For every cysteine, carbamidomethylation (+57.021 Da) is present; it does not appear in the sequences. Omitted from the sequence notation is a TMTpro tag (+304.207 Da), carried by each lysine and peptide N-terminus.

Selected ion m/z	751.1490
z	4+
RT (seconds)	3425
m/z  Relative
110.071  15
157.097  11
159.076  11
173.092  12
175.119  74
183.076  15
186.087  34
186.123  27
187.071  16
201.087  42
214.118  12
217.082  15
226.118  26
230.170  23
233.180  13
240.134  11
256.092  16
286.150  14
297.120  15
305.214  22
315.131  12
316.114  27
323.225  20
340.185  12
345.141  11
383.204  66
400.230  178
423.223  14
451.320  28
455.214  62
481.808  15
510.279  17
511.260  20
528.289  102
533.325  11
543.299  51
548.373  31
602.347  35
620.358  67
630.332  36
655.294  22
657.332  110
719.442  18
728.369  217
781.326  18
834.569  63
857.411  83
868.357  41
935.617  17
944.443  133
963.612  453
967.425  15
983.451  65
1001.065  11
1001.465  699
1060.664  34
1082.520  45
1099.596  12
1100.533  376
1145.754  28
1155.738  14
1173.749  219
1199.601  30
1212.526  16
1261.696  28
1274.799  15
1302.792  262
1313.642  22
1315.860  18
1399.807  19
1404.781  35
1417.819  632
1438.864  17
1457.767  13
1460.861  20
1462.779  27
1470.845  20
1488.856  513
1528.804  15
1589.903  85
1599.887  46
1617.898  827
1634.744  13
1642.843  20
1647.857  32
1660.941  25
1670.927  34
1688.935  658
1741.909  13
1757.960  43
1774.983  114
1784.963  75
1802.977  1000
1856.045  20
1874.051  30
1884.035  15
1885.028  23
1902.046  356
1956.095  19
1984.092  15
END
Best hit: PKEPLEDAEANVVGSEAEQPQR (likely); alternatively KPEPLEDAEANVVGSEAEQPQR (unlikely)
Two adjacent residues could be the other way round.
Precursor neutral mass: 3000.567 Da
Peak identities (best match):
175.119 y1
400.230 y3
528.289 y4
657.332 y5
728.369 y6
857.411 y7
944.443 y8
1001.465 y9
1100.533 y10
1199.601 y11
1313.642 y12
834.569 b2
963.612 b3
1060.664 b4
1173.749 b5
1302.792 b6
1417.819 b7
1488.856 b8
1617.898 b9
1688.935 b10
1802.977 b11
1902.046 b12
1001.065 b13(2+)
286.150 y2-17
383.204 y3-17
510.279 y4-18
511.260 y4-17
983.451 y9-18
1082.520 y10-18
1155.738 b5-18
1399.807 b7-18
1470.845 b8-18
1599.887 b9-18
1670.927 b10-18
1784.963 b11-18
1884.035 b12-18
1885.028 b12-17
1984.092 b13-17
935.617 a3
1145.754 a5
1274.799 a6
1460.861 a8
1589.903 a9
1660.941 a10
1774.983 a11
1874.051 a12
157.097 VG internal
159.076 DA-28 internal
173.092 AE-28 internal
183.076 AE-18 internal
186.087 AN internal
186.123 NV-28 internal
187.071 DA internal
201.087 AE internal
214.118 NV internal
217.082 SE internal
226.118 QP internal
297.120 EAN-18 internal
315.131 EAN internal
316.114 EDA internal
340.185 EPL internal
345.141 GSEA internal
455.214 PLED internal
655.294 PLEDAE internal
305.214 intact tag

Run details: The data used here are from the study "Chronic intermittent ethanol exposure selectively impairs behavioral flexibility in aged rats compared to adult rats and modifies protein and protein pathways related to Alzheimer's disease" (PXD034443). Species sampled: Rattus norvegicus. The sample: material: hippocampus; time: young adult (8 weeks old at start); tmt mix: ethanol gavage and water gavage rats; fraction: 15. The protease here was trypsin. Acquisition instrument: Q Exactive HF.